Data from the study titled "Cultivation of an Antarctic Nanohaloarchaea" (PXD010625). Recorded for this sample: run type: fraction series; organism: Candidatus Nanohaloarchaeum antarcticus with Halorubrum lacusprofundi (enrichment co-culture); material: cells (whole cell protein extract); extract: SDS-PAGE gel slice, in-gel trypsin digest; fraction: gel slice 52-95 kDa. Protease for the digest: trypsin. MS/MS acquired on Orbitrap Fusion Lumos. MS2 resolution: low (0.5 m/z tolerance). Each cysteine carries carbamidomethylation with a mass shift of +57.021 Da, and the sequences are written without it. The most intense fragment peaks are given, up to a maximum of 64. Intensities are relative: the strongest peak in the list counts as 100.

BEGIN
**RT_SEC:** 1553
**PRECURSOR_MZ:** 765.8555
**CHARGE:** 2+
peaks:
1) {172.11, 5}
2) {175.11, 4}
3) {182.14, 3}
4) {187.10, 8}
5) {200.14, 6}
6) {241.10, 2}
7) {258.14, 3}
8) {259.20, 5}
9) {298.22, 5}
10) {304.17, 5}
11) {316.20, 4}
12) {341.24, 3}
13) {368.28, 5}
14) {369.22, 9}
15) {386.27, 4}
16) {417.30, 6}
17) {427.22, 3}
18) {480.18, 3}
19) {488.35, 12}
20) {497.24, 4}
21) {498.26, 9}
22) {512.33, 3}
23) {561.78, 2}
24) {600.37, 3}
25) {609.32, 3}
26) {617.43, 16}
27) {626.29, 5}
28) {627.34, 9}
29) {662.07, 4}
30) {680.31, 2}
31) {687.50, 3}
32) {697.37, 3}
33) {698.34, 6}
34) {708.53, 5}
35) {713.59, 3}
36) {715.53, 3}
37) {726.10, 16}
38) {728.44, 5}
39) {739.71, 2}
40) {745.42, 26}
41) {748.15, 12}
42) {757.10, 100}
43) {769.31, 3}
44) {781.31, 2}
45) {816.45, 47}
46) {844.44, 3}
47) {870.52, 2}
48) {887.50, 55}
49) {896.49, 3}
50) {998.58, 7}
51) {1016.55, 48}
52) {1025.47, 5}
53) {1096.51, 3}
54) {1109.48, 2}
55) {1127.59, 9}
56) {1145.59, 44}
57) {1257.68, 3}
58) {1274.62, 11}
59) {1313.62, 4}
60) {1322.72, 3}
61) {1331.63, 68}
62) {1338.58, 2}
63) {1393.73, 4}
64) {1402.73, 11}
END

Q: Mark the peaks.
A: y1 +R (175.11), y2 +E (304.17), y3 +I (417.30), y4 +A (488.35), y5 +E (617.43), y6 +Q (745.42), y7 +A (816.45), y8 +A (887.50), y9 +E (1016.55), y10 +E (1145.59), y11 +E (1274.62), y12 +G (1331.63), y13 +A (1402.73), b2 +QA (200.14), b4 +GE (386.27), y5-NH3 (600.37), y6-NH3 (728.44), y8-NH3 (870.52), y9-H2O (998.58), y10-H2O (1127.59), y11-NH3 (1257.68), y12-H2O (1313.62), b2-H2O (182.14), b4-H2O (368.28), b4-NH3 (369.22), b5-H2O (497.24), b5-NH3 (498.26), b6-H2O (626.29), b6-NH3 (627.34), b7-H2O (697.37), b7-NH3 (698.34), b8-NH3 (769.31), b9-H2O (896.49), b10-H2O (1025.47), b11-H2O (1096.51), b13-H2O (1338.58), a2 (172.11), precursor-H2O++ (757.10)

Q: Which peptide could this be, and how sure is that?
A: {"QAGEEEAAQEAIER": 0.99}

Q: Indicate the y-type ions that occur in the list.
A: y1, y2, y3, y4, y5, y6, y7, y8, y9, y10, y11, y12 and y13.

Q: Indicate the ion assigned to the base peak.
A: m/z 757.10 corresponds to precursor-H2O++, i.e. the whole peptide after loss of water.

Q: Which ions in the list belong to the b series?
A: b2 and b4.